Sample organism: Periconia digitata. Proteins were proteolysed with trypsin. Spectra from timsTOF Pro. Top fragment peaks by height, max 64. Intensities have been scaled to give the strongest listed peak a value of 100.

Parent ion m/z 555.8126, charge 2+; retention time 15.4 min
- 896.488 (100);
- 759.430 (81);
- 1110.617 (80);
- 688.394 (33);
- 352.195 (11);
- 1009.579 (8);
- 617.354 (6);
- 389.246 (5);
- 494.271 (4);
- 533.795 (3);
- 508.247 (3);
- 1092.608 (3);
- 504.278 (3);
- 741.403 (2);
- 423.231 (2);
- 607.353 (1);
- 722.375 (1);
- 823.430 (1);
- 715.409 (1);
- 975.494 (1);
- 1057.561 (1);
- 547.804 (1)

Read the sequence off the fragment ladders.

Precursor m/z 555.8126, charge 2+, neutral mass 1109.611 Da.

With water plus a proton (19.018) as the starting point, the y ladder from the C-terminus reads:
y ion 389.246: +370.228 = a gap, not read here
y ion 504.278: +115.032 = D
y ion 617.354: +113.076 = L/I
y ion 688.394: +71.040 = A
y ion 759.430: +71.036 = A
y ion 896.488: +137.058 = H
y ion 1009.579: +113.091 = L/I
The last y ion falls 101.04 short of MH+, which corresponds to T

b-ion series, N-terminus onward, starting at 1.007 (a proton):
b ion 352.195: +351.188 = a gap, not read here
b ion 423.231: +71.036 = A
b ion 494.271: +71.040 = A
b ion 607.353: +113.082 = L/I
b ion 722.375: +115.022 = D
b ion 823.430: +101.055 = T
Spacing between the final b ion and MH+ minus water: 269.18 = a gap, perhaps L/I + R

The steps fix TLHAALDT<gap 269.18>, where a mass stands for residues that they leave open. Leu and Ile weigh the same, so both are written L.

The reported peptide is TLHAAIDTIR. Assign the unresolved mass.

- IR: calculated 269.185, observed 269.18
The whole peptide comes to 1109.619 Da, against 1109.611 measured.

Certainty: confident, 99%
Assignments:
- 389.246: y3
- 504.278: y4
- 617.354: y5
- 688.394: y6
- 759.430: y7
- 896.488: y8
- 1009.579: y9
- 352.195: b3
- 423.231: b4
- 494.271: b5
- 607.353: b6
- 722.375: b7
- 823.430: b8
- 1110.617: precursor